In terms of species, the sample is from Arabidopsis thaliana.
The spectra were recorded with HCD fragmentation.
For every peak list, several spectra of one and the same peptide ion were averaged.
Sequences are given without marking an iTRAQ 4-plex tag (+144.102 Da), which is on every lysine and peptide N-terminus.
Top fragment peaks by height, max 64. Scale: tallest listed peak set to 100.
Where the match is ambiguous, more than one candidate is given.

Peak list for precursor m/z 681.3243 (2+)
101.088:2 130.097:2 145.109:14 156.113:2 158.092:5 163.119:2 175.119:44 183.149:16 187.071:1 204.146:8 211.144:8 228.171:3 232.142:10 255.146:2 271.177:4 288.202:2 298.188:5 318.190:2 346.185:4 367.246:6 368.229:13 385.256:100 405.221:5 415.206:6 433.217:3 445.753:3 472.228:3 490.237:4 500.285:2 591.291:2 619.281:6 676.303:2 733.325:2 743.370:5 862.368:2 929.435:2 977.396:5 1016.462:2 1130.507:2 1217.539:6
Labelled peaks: 385.256 [y3], 175.119 [y1], 183.149 [PI-CO internal], 145.109 [cleaved tag], 368.229 [y3-NH3], 232.142 [b1], 204.146 [a1], 211.144 [PI internal], 367.246 [y3-H2O], 415.206 [b3-H2O], 619.281 [b5], 977.396 [b9], 743.370 [y7], 158.092 [y1-NH3], 405.221 [a3], 346.185 [b2], 271.177 [y2-NH3], 490.237 [b4], 472.228 [b4-H2O], 433.217 [b3], 733.325 [b7], 676.303 [b6], 929.435 [y9], 500.285 [y4], 1016.462 [y10], 1130.507 [y11], 318.190 [a2], 591.291 [a5], 288.202 [y2], 862.368 [b8], 187.071 [GE internal]
Proposed peptide: SNSGEGGEDPIR
Chance of being right: 99%
Modifications: only the fixed ones
Chemical formula: C51[13C]3H88N17[15N]O23
Stretches of unproven order: none